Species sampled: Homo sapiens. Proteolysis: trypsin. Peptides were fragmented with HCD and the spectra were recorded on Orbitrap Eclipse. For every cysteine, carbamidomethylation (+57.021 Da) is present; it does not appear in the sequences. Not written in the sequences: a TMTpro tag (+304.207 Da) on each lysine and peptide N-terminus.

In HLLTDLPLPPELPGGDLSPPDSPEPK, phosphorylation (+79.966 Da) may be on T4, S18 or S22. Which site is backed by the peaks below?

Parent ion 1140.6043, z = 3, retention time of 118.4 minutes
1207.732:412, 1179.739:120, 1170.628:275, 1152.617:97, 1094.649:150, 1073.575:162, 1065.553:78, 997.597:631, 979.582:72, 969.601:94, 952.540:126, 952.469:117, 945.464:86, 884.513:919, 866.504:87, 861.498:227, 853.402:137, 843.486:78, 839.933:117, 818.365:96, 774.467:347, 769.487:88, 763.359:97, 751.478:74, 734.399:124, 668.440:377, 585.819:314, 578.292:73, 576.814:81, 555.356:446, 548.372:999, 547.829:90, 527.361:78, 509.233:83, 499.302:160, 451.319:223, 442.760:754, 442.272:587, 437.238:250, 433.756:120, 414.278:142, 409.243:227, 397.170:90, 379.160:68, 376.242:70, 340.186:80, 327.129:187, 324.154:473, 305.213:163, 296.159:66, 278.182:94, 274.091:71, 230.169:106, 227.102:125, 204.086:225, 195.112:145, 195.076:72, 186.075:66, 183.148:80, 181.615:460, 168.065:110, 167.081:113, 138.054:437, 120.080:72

The peptide is HLLTDLPLPPELPGGDLS[Phospho]PPDSPEPK; the site is S18. Modification at S18 explains y8(2+) at 585.819, y5 at 861.498 and y8 at 1170.628; modification at S22 does not. Ion evidence (b5(2+) at 442.760, b5 at 884.513 and b6 at 997.597) fits S18, not T4.

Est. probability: 99%
Marked peaks: {"548.372": "y2", "884.513": "b5", "442.760": "b5(2+)", "997.597": "b6", "442.272": "b1", "324.154": "internal PPE", "555.356": "b2", "1207.732": "b8", "668.440": "b3", "774.467": "y4", "585.819": "y8(2+)", "1170.628": "y8", "437.238": "internal LPPE", "861.498": "y5", "451.319": "y1", "327.129": "internal PGGD", "305.213": "cleaved tag", "1073.575": "y7", "499.302": "b6(2+)", "1094.649": "b7", "195.112": "internal PP", "414.278": "a1", "227.102": "internal PE", "433.756": "b5-H2O(2+)", "1179.739": "a8", "839.933": "y14-H3PO4(2+)", "1152.617": "y8-H2O", "278.182": "b2(2+)", "969.601": "a6", "397.170": "internal PPDS", "547.829": "b7(2+)", "769.487": "b4", "866.504": "b5-H2O", "945.464": "y15(2+)", "576.814": "y8-H2O(2+)", "340.186": "internal PEL", "843.486": "y5-H2O", "527.361": "a2", "751.478": "b4-H2O", "979.582": "b6-H2O", "376.242": "b4-H2O(2+)"}